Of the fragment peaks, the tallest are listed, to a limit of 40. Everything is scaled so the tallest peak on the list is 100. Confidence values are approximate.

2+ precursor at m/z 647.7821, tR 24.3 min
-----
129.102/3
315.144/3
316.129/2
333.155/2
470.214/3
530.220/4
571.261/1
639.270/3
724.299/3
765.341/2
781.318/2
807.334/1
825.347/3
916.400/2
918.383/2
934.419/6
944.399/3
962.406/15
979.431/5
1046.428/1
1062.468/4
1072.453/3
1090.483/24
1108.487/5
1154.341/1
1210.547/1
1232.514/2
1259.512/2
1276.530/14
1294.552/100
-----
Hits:
- REEDGHTHQW, very high, 99%
Elemental formula: C54H75N19O19
Mass error: +0.8 ppm
Share of listed intensity explained: 67%
Source protein: YEATS domain-containing protein 4 (YEATS4, O95619)
Location: 38-47
Organism: Homo sapiens
Measured neutral mass: 1293.550 Da
Order not fixed by the main ion series: R1-D4, G5-H6, Q9-W10
Ion assignments: 1294.552: precursor, 962.406: b8, 530.220: b4, 1072.453: b9-H2O, 825.347: b7, 639.270: precursor-NH3++, 315.144: y2-H2O, 724.299: b6, 944.399: b8-H2O, 470.214: y3, 316.129: y2-NH3, 333.155: y2, 765.341: y6, 807.334: b7-H2O, 571.261: y4

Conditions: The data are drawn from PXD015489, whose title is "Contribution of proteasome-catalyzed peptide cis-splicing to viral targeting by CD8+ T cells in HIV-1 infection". Origin (species): Homo sapiens. The peptides were measured without protease digestion. Acquisition was done on Orbitrap Fusion Lumos.